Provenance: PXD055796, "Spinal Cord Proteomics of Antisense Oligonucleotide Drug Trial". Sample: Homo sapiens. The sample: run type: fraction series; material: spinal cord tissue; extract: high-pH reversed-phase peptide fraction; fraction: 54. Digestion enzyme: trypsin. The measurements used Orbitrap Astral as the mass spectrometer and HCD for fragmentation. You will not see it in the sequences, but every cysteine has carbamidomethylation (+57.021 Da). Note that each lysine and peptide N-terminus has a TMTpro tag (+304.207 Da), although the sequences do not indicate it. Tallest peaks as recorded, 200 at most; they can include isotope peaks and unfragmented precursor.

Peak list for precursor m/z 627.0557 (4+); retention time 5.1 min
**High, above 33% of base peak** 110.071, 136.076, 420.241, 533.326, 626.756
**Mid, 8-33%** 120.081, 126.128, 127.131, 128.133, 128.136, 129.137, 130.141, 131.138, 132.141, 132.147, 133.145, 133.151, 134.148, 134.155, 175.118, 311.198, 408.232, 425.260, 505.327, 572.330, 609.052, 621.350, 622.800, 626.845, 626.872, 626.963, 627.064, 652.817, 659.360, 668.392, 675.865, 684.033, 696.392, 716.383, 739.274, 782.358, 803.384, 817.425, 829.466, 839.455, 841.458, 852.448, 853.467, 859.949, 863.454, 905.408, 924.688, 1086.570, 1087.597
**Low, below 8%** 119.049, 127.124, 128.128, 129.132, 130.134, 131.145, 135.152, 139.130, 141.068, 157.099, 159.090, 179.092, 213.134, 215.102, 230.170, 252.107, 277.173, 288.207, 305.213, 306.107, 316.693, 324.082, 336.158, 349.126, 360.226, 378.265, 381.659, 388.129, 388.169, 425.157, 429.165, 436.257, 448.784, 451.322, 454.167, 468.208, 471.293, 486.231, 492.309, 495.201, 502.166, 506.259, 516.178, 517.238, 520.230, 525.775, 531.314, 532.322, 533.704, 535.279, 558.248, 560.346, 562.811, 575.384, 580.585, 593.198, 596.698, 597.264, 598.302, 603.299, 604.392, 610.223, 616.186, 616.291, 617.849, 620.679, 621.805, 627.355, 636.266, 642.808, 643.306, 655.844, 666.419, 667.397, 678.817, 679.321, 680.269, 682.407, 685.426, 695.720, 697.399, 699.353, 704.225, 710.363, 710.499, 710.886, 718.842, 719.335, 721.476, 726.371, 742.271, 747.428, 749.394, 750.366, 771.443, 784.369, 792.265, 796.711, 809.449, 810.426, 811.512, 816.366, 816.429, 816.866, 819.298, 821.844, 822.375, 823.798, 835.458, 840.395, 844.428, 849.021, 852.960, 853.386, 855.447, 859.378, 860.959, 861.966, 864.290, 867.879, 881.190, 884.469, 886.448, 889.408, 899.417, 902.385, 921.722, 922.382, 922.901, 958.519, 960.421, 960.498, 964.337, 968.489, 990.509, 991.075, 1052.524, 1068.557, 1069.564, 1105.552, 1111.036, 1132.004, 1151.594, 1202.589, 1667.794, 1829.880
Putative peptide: DLYNQDDNHQELGSFHIR (99%)
PTMs: only the fixed ones | Elemental formula: C102[13C]7H162N30[15N]2O36 | Backbone bonds with an ion: 14 of 17 | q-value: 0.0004 | Neutral mass: 2504.194 Da
Annotation: {"175.118": "y1", "288.207": "y2", "425.260": "y3", "213.134": "y3 2+", "572.330": "y4", "659.360": "y5", "716.383": "y6", "829.466": "y7", "958.519": "y8", "1086.570": "y9", "784.369": "y13 2+", "905.408": "y15 2+", "420.241": "b1", "533.326": "b2", "696.392": "b3", "810.426": "b4", "408.232": "y3-NH3", "699.353": "y6-NH3", "1068.557": "y9-H2O", "535.279": "y9-NH3 2+", "505.327": "a2", "668.392": "a3", "622.800": "parent-NH3 4+", "252.107": "internal NH", "110.071": "immonium H", "120.081": "immonium F", "136.076": "immonium Y", "305.213": "intact tag", "126.128": "reporter", "127.124": "reporter", "127.131": "reporter", "128.128": "reporter", "128.133": "reporter", "128.136": "reporter", "129.132": "reporter", "129.137": "reporter", "130.134": "reporter", "130.141": "reporter", "131.138": "reporter", "131.145": "reporter", "132.141": "reporter", "132.147": "reporter", "133.145": "reporter", "133.151": "reporter", "134.148": "reporter", "134.155": "reporter", "135.152": "reporter", "697.399": "b3 iso1"}